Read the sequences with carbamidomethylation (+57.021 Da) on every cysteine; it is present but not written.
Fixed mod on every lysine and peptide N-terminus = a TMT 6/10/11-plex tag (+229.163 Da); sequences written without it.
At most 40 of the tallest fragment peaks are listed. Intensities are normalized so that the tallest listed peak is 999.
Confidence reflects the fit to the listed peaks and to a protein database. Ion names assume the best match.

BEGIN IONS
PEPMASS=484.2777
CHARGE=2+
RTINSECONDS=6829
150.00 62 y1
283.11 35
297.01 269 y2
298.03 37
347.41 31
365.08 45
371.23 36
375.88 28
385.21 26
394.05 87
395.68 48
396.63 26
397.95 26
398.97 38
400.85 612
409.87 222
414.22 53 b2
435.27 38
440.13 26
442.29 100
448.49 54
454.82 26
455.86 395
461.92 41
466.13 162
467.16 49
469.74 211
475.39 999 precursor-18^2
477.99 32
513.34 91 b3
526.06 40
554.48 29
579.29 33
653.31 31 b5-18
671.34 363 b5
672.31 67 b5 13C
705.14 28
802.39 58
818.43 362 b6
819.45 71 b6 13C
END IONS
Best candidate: ALVGTFM (confidence 0.95)
Mods: only the fixed ones | Elemental formula: C42[13C]4H75N8[15N]O11S | Monoisotopic mass: 966.5411 Da | Mass error: -0.3 ppm | Intensity explained: 48% | Bonds covered: 4 of 6 | Taxon: Mus musculus | Observed mass: 966.541 Da | Cleavage: one end was not made by the enzyme

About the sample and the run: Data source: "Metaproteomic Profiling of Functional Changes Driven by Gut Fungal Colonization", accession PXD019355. Source species: Mus musculus. The sample: material: jejunal tissue. The proteins had been digested by trypsin. For these measurements the instrument was Orbitrap Fusion Lumos and fragmentation was done by CID. MS2 resolution: low (0.5 m/z tolerance).